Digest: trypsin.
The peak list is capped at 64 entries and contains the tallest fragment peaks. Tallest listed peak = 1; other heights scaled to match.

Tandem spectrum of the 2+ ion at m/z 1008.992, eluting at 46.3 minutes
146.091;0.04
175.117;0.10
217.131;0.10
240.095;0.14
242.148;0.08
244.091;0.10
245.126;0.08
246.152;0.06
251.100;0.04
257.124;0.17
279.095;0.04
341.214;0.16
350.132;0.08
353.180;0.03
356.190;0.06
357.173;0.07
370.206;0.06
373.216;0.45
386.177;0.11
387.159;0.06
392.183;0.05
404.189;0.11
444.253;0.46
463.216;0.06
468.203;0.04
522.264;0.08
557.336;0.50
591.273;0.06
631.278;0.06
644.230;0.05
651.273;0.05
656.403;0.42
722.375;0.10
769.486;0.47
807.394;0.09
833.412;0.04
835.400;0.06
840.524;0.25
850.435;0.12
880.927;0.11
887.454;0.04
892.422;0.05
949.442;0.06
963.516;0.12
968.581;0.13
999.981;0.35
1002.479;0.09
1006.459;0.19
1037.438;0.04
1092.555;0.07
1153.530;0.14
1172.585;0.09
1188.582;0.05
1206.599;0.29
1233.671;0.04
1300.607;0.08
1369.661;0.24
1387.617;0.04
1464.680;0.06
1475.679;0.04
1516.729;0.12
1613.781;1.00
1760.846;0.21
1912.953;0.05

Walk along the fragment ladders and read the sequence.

The precursor sits at m/z 1008.992 with charge 2+, so the neutral mass is 2015.969 Da.

y ladder, read from the C-terminal end, beginning with water plus a proton (19.018):
y1 175.117: +156.099 = R
y2 246.152: +71.035 = A
y4 522.264: +276.112 = a mass that would fit E + F
y6 722.375: +200.111 = a mass that would fit L/I + S, or T + V
y7 850.435: +128.060 = Q
y8 963.516: +113.081 = L/I
y9 1092.555: +129.039 = E
y10 1206.599: +114.044 = N
y11 1369.661: +163.062 = Y
y12 1516.729: +147.068 = F
y13 1613.781: +97.052 = P
y14 1760.846: +147.065 = F
Difference between MH+ and the last y ion: 256.13 = a gap consistent with Q + Q

b series, read from the N-terminus, beginning at a proton (1.007):
b2 257.124: +256.117 = a gap consistent with Q + Q
b3 404.189: +147.065 = F

Combined: (256.117 Da)FPFYNELQ(200.111 Da)(276.112 Da)AR. These steps give only the mass of each gap. Each L may be isoleucine.

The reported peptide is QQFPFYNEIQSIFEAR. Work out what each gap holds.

256.117 Da is QQ, whose residues add up to 256.117.
200.111 Da is SI, whose residues add up to 200.116.
276.112 Da is FE, whose residues add up to 276.111.
Peptide mass: 2015.974 Da (calculated).

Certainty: very high, 99%
Fragment assignments: 175.117: y1 | 217.131: int. FP-CO | 240.095: b2-NH3 | 242.148: int. IQ | 244.091: int. NE | 245.126: int. FP | 246.152: y2 | 257.124: b2 | 357.173: int. NEI | 386.177: b3-H2O | 387.159: b3-NH3 | 404.189: b3 | 522.264: y4 | 631.278: b5-NH3 | 651.273: int. PFYNE | 722.375: y6 | 807.394: y13++ | 833.412: y7-NH3 | 850.435: y7 | 880.927: y14++ | 963.516: y8 | 999.981: prec-H2O++ | 1092.555: y9 | 1188.582: y10-H2O | 1206.599: y10 | 1369.661: y11 | 1516.729: y12 | 1613.781: y13 | 1760.846: y14